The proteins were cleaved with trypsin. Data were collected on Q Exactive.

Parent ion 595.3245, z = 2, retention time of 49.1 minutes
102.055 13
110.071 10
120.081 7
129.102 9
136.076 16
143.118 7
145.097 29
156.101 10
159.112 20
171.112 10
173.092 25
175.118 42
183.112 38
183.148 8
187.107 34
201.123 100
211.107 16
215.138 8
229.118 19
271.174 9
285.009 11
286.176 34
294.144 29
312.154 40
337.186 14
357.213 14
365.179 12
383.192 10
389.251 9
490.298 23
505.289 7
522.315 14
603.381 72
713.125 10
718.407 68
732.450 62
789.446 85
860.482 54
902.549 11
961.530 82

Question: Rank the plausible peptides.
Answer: EVTAADLTTIR (99%)

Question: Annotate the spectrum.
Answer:
a1 102.055
int. TA-CO 145.097
int. TA 173.092
y1 175.118
a2 201.123
b2-H2O 211.107
int. LT 215.138
b2 229.118
y2-NH3 271.174
b3-H2O 312.154
b4-H2O 383.192
y3 389.251
y4 490.298
y5 603.381
y6 718.407
y7 789.446
y8 860.482
y9 961.530